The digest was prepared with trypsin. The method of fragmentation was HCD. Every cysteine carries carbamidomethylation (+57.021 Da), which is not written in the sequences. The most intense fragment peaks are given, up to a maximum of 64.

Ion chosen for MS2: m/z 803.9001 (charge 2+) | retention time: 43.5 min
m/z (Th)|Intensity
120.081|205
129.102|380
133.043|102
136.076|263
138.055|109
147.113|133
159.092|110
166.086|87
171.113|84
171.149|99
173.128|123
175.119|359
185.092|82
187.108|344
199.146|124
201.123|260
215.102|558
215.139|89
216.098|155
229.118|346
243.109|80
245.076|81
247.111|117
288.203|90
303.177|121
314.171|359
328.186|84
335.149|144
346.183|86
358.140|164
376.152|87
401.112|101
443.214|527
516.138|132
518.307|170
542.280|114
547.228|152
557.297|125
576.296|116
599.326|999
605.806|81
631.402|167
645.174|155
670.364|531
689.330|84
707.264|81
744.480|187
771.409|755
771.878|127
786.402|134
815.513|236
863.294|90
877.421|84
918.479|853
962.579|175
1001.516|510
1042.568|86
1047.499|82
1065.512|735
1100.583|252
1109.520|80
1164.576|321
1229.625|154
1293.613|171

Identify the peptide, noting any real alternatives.
1) DVVEVM[+15.9949]FTAPAQGAR (99%)

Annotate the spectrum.
120.081: F immonium
175.119: y1+
187.108: a2+
201.123: internal VE-CO
215.102: b2+
229.118: internal VE
247.111: internal VM[+15.9949]
303.177: y3+
314.171: b3+
328.186: internal VVE
358.140: internal EVM[+15.9949]-H2O
376.152: internal EVM[+15.9949]
443.214: b4+
542.280: b5+
599.326: y6+
670.364: y7+
771.409: y8+
918.479: y9+
1001.516: y10-CH4SO+
1047.499: y10-H2O+
1065.512: y10+
1100.583: y11-CH4SO+
1164.576: y11+
1229.625: y12-CH4SO+